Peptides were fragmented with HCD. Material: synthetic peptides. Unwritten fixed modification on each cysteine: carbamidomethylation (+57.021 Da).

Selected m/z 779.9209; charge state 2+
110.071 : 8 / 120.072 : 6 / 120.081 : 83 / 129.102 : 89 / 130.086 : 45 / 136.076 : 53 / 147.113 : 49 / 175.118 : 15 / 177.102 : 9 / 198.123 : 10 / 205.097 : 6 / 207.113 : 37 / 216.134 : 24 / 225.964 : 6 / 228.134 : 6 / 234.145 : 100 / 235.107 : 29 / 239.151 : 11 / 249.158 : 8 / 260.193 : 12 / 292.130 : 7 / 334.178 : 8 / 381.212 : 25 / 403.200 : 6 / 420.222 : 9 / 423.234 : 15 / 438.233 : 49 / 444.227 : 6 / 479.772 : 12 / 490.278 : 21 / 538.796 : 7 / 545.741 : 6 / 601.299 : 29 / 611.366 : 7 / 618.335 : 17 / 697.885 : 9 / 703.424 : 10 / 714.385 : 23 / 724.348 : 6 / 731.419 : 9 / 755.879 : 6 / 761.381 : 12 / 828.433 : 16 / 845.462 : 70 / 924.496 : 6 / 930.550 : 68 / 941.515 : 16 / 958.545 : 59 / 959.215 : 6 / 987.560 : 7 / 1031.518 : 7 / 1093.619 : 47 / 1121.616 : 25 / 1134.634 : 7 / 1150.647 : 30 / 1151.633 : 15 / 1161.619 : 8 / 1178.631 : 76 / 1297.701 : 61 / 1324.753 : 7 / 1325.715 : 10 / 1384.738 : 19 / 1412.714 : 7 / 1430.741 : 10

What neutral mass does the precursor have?
Mass (neutral) 1557.827 Da, computed as (m/z − 1.00728) × 2.

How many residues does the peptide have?
13 residues.

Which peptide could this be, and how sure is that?
#1 SFVRQLNLYGFSK, firm, 99%

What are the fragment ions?
147.113	y1
234.145	y2
381.212	y3
438.233	y4
601.299	y5
714.385	y6
828.433	y7
941.515	y8
1324.753	y11
235.107	b2
334.178	b3
490.278	b4
618.335	b5
731.419	b6
845.462	b7
423.234	b7++
958.545	b8
479.772	b8++
1121.616	b9
1178.631	b10
1325.715	b11
1412.714	b12
129.102	y1-H2O
130.086	y1-NH3
216.134	y2-H2O
420.222	y4-H2O
924.496	y8-NH3
1161.619	b10-NH3
207.113	a2
703.424	a6
930.550	a8
1093.619	a9
1297.701	a11
1384.738	a12
177.102	GF-CO internal
205.097	GF internal
228.134	LN internal
292.130	GFS internal
120.081	imm(F)
136.076	imm(Y)

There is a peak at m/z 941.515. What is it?
The ion y8 accounts for m/z 941.515: the last 8 residues (LNLYGFSK), charge 1+.

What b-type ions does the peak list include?
b2, b3, b4, b5, b6, b7, b8, b9, b10, b11 and b12.

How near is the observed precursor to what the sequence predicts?
Calc. m/z 779.9225, error -2.0 ppm.

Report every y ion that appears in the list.
y1, y2, y3, y4, y5, y6, y7, y8 and y11.